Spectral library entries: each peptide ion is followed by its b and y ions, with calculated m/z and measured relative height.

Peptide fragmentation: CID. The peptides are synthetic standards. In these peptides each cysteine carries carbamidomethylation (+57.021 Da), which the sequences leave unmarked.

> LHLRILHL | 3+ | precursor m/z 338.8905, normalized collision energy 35
451.29 <100> [y7^2]
382.76 <57> [y6^2]
442.28 <44> [b7^2]
251.15 <24> [b2]
132.10 <8> [y1]
317.21 <7> [b5^2]
326.22 <5> [y5^2]
260.67 <3> [b4^2]
373.76 <3> [b6^2]
633.42 <3> [b5]
746.50 <3> [b6]
269.16 <2> [y2]
651.43 <2> [y5]
364.23 <1> [b3]

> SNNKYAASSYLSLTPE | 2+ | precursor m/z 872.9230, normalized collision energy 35
1500.73 <100> [b14]
1399.69 <32> [b13]
750.87 <29> [b14^2]
1199.57 <23> [b11]
749.36 <19> [b7]
346.16 <16> [y3]
836.39 <15> [b8]
678.32 <14> [b6]
1086.49 <9> [b10]
245.11 <7> [y2]
822.42 <7> [y7]
923.42 <7> [b9]
996.49 <6> [y9]
1286.60 <6> [b12]
607.28 <5> [b5]
799.40 <5> [b15^2]
1067.53 <5> [y10]
546.28 <4> [y5]
659.36 <4> [y6]
715.36 <4> [y13^2]
444.22 <3> [b4]
772.39 <3> [y14^2]
909.46 <3> [y8]
1138.56 <3> [y11]
643.80 <2> [b12^2]
829.41 <2> [y15^2]
1301.63 <2> [y12]
459.24 <1> [y4]
700.35 <1> [b13^2]

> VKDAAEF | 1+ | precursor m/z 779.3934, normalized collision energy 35
614.31 <100> [b6]
485.27 <34> [b5]
414.23 <21> [b4]
343.20 <12> [b3]
552.23 <4> [y5]
680.33 <4> [y6]
295.13 <2> [y2]
228.17 <1> [b2]
437.20 <1> [y4]

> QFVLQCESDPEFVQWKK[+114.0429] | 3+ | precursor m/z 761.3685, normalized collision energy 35
588.31 <100> [y8^2]
833.88 <48> [y12^2]
897.91 <44> [y13^2]
703.39 <35> [y4]
575.33 <32> [y3]
1003.99 <31> [y15^2]
954.45 <25> [y14^2]
802.46 <21> [y5]
1107.48 <15> [b9]
389.25 <12> [y2]
949.53 <12> [y6]
1175.62 <10> [y8]
475.27 <9> [y6^2]
645.83 <9> [y9^2]
261.16 <8> [y1]
375.20 <8> [b3]
689.34 <6> [y10^2]
401.73 <4> [y5^2]
488.29 <4> [b4]
616.35 <4> [b5]
1333.57 <4> [b11]
352.20 <3> [y4^2]
1078.57 <3> [y7]
276.13 <2> [b2]
776.38 <2> [b6]
992.45 <2> [b8]
1011.47 <2> [b16^2]
1077.52 <2> [y16^2]
905.42 <1> [b7]
1290.65 <1> [y9]
1377.68 <1> [y10]
1480.64 <1> [b12]

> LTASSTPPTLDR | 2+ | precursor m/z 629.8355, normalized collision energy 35
698.38 <100> [y6]
561.29 <24> [b6]
799.43 <20> [y7]
886.46 <14> [y8]
522.77 <10> [y10^2]
601.33 <10> [y5]
1044.53 <10> [y10]
973.49 <9> [y9]
373.21 <5> [b4]
460.24 <4> [b5]
504.28 <4> [y4]
215.14 <3> [b2]
573.29 <3> [y11^2]
290.15 <2> [y2]
403.23 <2> [y3]
443.74 <2> [y8^2]
400.22 <1> [y7^2]
856.44 <1> [b9]
969.53 <1> [b10]
1084.55 <1> [b11]

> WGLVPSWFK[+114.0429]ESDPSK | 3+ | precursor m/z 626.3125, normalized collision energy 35
711.34 <100> [y11^2]
331.20 <51> [y3]
760.87 <41> [y12^2]
817.41 <35> [y13^2]
662.30 <31> [y6]
845.93 <25> [y14^2]
357.19 <22> [b3]
826.42 <21> [b7]
533.26 <20> [y5]
456.26 <17> [b4]
452.72 <16> [y7^2]
526.26 <16> [y8^2]
773.87 <15> [b12^2]
244.11 <13> [b2]
608.32 <12> [b9^2]
865.91 <11> [b14^2]
662.81 <10> [y10^2]
904.44 <9> [y7]
446.22 <8> [y4]
1051.51 <4> [y8]
234.14 <3> [y2]
973.49 <3> [b8]
553.31 <2> [b5]
640.35 <2> [b6]
716.36 <2> [b11^2]
1421.67 <2> [y11]

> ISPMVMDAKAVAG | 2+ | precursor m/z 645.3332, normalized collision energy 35
545.28 <100> [y11^2]
607.82 <27> [b12^2]
572.30 <25> [b11^2]
762.38 <17> [y8]
1143.59 <16> [b11]
528.29 <13> [b5]
1044.52 <9> [b10]
861.45 <8> [y9]
631.34 <7> [y7]
659.33 <7> [b6]
522.76 <6> [b10^2]
588.79 <6> [y12^2]
516.31 <5> [y6]
774.35 <5> [b7]
1089.54 <5> [y11]
845.39 <4> [b8]
445.28 <3> [y5]
973.48 <3> [b9]
201.12 <2> [b2]
317.18 <2> [y4]
429.22 <2> [b4]
992.49 <2> [y10]
496.75 <1> [y10^2]

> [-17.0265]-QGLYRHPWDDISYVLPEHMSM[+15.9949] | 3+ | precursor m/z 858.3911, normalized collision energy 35
913.95 <100> [b15^2]
626.28 <99> [b10^2]
747.28 <96> [y6]
807.87 <58> [b13^2]
726.34 <45> [b12^2]
682.82 <29> [b11^2]
738.37 <28> [b6]
959.43 <26> [y8]
568.77 <23> [b9^2]
1209.53 <19> [y10]
1122.50 <15> [y9]
918.40 <12> [y15^2]
1161.04 <12> [b19^2]
1095.52 <11> [b18^2]
521.18 <8> [y4]
511.25 <7> [b8^2]
1026.99 <7> [b17^2]
1322.61 <6> [y11]
601.31 <5> [b5]
1204.56 <5> [b20^2]
1437.64 <5> [y12]
1021.50 <4> [b8]
1136.53 <4> [b9]
1251.55 <4> [b10]
1364.64 <4> [b11]
384.13 <3> [y3]
650.23 <3> [y5]
776.84 <3> [y13^2]
835.42 <3> [b7]
374.14 <2> [y6^2]
719.32 <2> [y12^2]
962.47 <2> [b16^2]
986.93 <2> [y16^2]
1146.51 <2> [y18^2]
1451.67 <2> [b12]
1552.67 <2> [y13]
253.09 <1> [y2]
430.69 <1> [y7^2]
480.22 <1> [y8^2]
661.81 <1> [y11^2]
860.36 <1> [y7]
1614.73 <1> [b13]
1826.89 <1> [b15]

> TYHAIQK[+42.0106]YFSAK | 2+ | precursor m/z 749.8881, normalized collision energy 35
617.83 <100> [y10^2]
1097.60 <37> [y9]
1026.56 <30> [y8]
913.48 <25> [y7]
402.18 <14> [b3]
473.21 <12> [b4]
785.42 <11> [y6]
586.30 <10> [b5]
615.31 <9> [y5]
1047.53 <8> [b8]
1194.59 <8> [b9]
884.46 <7> [b7]
452.25 <6> [y4]
714.36 <6> [b6]
1234.66 <6> [y10]
305.18 <4> [y3]
699.36 <4> [y11^2]
1281.63 <3> [b10]
1352.66 <3> [b11]
597.80 <2> [b9^2]
513.78 <1> [y8^2]

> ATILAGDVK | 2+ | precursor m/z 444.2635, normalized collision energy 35
602.35 <100> [y6]
489.27 <92> [y5]
715.43 <82> [y7]
418.23 <71> [y4]
358.22 <56> [y7^2]
399.26 <41> [b4]
470.30 <36> [b5]
173.09 <27> [b2]
246.18 <15> [y2]
286.18 <13> [b3]
642.35 <10> [b7]
741.41 <8> [b8]
408.74 <7> [y8^2]
361.21 <5> [y3]
527.32 <5> [b6]
147.11 <4> [y1]
816.48 <2> [y8]

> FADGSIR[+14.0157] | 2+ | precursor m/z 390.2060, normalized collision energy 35
561.30 <100> [y5]
219.11 <43> [b2]
446.27 <14> [y4]
334.14 <11> [b3]
632.34 <10> [y6]
189.13 <2> [y1]
302.22 <2> [y2]
478.19 <1> [b5]

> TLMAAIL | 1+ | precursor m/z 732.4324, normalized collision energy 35
601.34 <100> [b6]
488.25 <27> [b5]
387.26 <4> [y4]
417.22 <3> [b4]
518.30 <3> [y5]

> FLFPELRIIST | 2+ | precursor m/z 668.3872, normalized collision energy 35
928.55 <100> [y8]
538.31 <85> [y9^2]
1129.68 <37> [b9]
608.86 <33> [b10^2]
565.34 <31> [b9^2]
261.16 <29> [b2]
408.23 <24> [b3]
464.78 <22> [y8^2]
1075.61 <22> [y9]
508.80 <11> [b8^2]
1016.59 <11> [b8]
594.85 <8> [y10^2]
207.10 <6> [y2]
589.37 <6> [y5]
702.45 <4> [y6]
747.41 <4> [b6]
903.51 <4> [b7]
831.49 <3> [y7]
634.32 <2> [b5]
320.18 <1> [y3]
452.26 <1> [b7^2]
1216.71 <1> [b10]

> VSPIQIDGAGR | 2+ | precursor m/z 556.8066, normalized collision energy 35
463.76 <100> [y9^2]
716.37 <6> [y7]
926.51 <6> [y9]
588.31 <5> [y6]
475.23 <4> [y5]
507.27 <4> [y10^2]
360.20 <3> [y4]
525.30 <3> [b5]
638.39 <3> [b6]
397.24 <2> [b4]
753.41 <2> [b7]